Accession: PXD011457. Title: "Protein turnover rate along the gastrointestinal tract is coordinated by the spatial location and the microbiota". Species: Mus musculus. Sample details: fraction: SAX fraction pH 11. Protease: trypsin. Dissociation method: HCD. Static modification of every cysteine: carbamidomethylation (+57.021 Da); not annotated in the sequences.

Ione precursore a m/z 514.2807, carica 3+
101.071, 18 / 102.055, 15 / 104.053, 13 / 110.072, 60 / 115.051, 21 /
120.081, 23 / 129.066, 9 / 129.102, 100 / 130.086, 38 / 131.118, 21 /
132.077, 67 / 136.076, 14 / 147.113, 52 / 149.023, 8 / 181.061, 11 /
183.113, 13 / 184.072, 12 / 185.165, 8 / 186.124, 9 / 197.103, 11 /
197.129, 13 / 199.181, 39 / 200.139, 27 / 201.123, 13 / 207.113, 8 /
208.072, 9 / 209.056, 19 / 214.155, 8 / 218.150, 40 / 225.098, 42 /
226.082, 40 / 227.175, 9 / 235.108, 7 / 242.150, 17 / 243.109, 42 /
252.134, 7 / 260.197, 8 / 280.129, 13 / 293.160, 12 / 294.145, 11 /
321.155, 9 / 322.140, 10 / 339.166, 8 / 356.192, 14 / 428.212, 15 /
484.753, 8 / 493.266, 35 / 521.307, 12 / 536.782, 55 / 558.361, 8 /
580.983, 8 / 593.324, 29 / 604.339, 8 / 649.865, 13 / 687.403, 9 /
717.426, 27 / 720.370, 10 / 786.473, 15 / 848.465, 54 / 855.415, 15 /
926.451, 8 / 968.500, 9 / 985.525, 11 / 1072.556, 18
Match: NQLISHMLRTEAK
Estimated confidence: confident
Calculated monoisotopic mass: 1539.8191 Da | Matched intensity: 66% | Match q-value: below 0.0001 | From protein: Palmitoyltransferase ZDHHC13 (Zdhhc13, Q9CWU2) | Location: 262-274 | Organism: Mus musculus | Order not fixed by the main ion series: N1-Q2, R9-E11
Matched peaks:
ion	m/z
Imm-Q	101.07
Imm-E	102.06
Imm-M	104.05
Imm-H	110.07
y1-H2O	129.10
y1-NH3	130.09
y1	147.11
internal LI-CO	199.18
y2-H2O	200.14
y2-NH3	201.12
internal QL-CO	214.16
y2	218.15
b2-H2O	225.10
b2-NH3	226.08
internal LI	227.18
internal QL	242.15
b2	243.11
b3-NH3	339.17
b3	356.19
y8-NH3++	484.75
y8++	493.27
y9++	536.78
y10++	593.32
y5	604.34
y11++	649.87
y6	717.43
y7	848.47
y8-NH3	968.50
y8	985.53
y9	1072.56